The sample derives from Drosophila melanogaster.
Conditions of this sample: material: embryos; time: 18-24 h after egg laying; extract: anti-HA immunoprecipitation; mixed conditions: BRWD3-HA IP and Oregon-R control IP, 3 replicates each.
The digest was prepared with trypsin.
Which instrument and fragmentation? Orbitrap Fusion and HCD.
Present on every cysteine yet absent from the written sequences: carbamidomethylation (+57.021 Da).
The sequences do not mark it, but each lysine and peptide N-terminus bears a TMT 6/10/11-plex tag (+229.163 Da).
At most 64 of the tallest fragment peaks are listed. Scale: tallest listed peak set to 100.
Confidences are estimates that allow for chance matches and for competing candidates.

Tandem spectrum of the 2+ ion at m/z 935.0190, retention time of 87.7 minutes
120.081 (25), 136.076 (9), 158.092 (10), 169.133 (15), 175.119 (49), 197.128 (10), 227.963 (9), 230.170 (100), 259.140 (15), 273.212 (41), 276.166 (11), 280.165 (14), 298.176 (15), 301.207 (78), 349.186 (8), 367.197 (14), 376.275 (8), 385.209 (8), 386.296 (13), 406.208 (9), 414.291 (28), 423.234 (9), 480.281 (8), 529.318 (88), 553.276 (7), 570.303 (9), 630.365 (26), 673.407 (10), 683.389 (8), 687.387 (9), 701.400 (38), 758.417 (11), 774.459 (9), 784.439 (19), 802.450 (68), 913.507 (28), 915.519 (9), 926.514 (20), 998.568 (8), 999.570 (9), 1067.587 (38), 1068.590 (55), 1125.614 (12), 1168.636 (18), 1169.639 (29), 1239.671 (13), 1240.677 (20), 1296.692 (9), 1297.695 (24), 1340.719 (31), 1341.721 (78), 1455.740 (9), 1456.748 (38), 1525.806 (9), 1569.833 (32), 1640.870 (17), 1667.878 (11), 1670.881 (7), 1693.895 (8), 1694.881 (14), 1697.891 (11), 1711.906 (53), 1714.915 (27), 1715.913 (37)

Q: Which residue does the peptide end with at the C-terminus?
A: R, that is, arginine.

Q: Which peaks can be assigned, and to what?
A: imm. F (120.081), y(1)-NH3 (158.092), int(PV-CO) (169.133), y(1) (175.119), int(PV) (197.128), whole tag (230.170), y(2)-NH3 (259.140), a(1) (273.212), y(2) (276.166), int(TPV-H2O) (280.165), int(TPV) (298.176), b(1) (301.207), int(PVTS) (385.209), a(2) (386.296), y(3)-NH3 (406.208), b(2) (414.291), y(3) (423.234), b(3) (529.318), y(4)-NH3 (553.276), y(4) (570.303), b(4) (630.365), a(5) (673.407), y(5) (683.389), b(5) (701.400), a(6) (774.459), b(6)-H2O (784.439), b(6) (802.450), b(8) (998.568), b(8) isotope (999.570), y(9) (1067.587), y(10) (1168.636), y(11) (1239.671), y(11) isotope (1240.677), y(12) (1340.719), y(13) (1455.740)

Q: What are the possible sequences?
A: ALDTATPVTSIFFTR
Reliability: almost certain, 99%

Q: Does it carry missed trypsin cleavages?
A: It has none.